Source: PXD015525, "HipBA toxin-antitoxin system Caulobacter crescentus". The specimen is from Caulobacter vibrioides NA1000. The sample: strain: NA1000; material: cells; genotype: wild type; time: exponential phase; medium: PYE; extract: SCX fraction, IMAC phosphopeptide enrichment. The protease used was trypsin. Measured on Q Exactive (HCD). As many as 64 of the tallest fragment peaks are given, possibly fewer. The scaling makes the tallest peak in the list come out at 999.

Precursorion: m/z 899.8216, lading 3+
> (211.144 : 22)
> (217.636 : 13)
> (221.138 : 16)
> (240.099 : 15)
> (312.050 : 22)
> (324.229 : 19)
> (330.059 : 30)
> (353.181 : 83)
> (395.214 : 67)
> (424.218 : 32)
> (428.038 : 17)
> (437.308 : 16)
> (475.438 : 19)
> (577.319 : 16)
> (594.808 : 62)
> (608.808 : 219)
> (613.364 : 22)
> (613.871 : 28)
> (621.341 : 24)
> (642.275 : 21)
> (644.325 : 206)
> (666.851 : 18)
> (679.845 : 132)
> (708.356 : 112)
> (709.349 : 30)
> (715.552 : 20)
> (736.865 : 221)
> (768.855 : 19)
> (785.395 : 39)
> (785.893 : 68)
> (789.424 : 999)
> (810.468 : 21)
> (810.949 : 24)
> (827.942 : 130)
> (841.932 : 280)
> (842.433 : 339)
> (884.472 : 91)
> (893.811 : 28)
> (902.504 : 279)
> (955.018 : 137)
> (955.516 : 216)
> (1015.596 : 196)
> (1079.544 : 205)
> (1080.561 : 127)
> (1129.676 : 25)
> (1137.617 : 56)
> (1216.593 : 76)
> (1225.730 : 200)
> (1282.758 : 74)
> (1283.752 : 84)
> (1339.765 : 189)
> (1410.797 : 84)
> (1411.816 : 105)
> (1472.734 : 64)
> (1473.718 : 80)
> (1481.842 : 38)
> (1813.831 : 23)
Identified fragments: 621.341 (y5) | 789.424 (y7) | 395.214 (y7²⁺) | 902.504 (y8) | 1015.596 (y9) | 1225.730 (y11) | 613.364 (y11²⁺) | 1282.758 (y12) | 1339.765 (y13) | 1410.797 (y14) | 1481.842 (y15) | 1137.617 (y22²⁺) | 240.099 (b2) | 353.181 (b3) | 424.218 (b4) | 1079.544 (b10) | 1216.593 (b11) | 608.808 (b11²⁺) | 644.325 (b12²⁺) | 679.845 (b13²⁺) | 708.356 (b14²⁺) | 1472.734 (b15) | 736.865 (b15²⁺) | 785.395 (b16²⁺) | 841.932 (b17²⁺) | 955.018 (b19²⁺) | 893.811 (prec-H2O³⁺) | 211.144 (internal PL) | 324.229 (internal PLL) | 613.871 (y11²⁺ 13C) | 785.893 (b16²⁺ 13C) | 842.433 (b17²⁺ 13C) | 955.516 (b19²⁺ 13C) | 1283.752 (y12 13C)
Suggested sequence: (pyro)-QQLAEEVRAAHAAGGPLLIPAFAVER
Estimated confidence: almost certain, 99%
PTMs: cyclisation to pyroglutamate on the N-terminus | Precursor error: +1.2 ppm | Explained intensity: 84% | Bonds covered: 14 of 25 | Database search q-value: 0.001 | From protein: Metallo-beta-lactamase protein (CCNA_00854, A0A0H3C7Z2) | Taxon: Caulobacter vibrioides | Precursor neutral mass: 2696.443 Da